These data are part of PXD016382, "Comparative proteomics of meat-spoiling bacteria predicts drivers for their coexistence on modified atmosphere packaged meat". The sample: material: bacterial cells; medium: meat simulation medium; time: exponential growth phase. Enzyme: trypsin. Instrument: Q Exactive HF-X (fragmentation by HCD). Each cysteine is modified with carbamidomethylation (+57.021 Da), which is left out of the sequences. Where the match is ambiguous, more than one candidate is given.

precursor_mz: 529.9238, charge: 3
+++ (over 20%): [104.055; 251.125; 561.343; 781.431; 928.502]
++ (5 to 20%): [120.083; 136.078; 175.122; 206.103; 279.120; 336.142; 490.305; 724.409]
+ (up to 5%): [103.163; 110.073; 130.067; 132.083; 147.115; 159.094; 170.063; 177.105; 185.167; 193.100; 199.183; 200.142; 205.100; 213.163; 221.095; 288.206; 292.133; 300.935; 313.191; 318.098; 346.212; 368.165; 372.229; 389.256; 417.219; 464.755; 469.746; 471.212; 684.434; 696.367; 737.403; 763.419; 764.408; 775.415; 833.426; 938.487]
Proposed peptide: WM[+15.9949]ENVHDWVISR
Chance of being right: 60%
Identified fragments:
104.055: immonium M
110.073: immonium H
159.094: immonium W
175.122: y1
775.415: y6